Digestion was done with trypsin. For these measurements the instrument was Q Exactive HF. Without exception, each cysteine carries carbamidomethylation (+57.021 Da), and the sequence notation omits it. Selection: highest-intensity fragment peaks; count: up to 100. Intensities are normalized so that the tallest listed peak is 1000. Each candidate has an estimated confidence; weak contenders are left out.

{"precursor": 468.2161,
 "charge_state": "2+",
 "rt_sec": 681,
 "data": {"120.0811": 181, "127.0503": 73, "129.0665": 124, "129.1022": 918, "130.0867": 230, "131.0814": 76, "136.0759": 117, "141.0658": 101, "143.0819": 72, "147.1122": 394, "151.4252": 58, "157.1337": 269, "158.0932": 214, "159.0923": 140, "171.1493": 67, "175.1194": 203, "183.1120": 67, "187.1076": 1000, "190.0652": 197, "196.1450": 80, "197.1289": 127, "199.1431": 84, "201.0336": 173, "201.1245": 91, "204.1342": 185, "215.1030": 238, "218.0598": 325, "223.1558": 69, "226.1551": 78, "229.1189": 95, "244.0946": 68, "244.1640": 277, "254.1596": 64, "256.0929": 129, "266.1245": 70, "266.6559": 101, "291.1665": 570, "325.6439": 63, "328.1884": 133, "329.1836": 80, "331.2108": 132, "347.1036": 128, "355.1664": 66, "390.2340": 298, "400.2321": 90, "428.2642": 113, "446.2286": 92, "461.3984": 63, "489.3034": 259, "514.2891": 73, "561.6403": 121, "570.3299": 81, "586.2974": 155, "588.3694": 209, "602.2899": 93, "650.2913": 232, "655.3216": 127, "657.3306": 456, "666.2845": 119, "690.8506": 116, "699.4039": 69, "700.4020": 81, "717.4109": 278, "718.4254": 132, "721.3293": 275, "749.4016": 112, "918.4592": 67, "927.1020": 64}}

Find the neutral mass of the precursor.
A neutral mass of 934.418 Da follows from (m/z − 1.00728) × 2.

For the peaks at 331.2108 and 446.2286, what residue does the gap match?
The distance between the peaks is 115.0178, which fits the residue mass of aspartate (D), 115.0269.

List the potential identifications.
1. DVAGM[+15.9949]DVGR - 0.98

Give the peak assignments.
158.09 (y1-NH3); 175.12 (y1); 187.11 (a2); 215.10 (b2); 325.64 (y6^2); 331.21 (y3); 446.23 (y4); 586.30 (y6-CH4SO); 650.29 (y6); 657.33 (y7-CH4SO); 721.33 (y7)
Another precursor seems to contribute: GCEVVVSGK (2+, m/z 467.74): 147.11 (y1); 204.13 (y2); 218.06 (b2); 291.17 (y3); 347.10 (b3); 390.23 (y4); 489.30 (y5); 588.37 (y6); 717.41 (y7)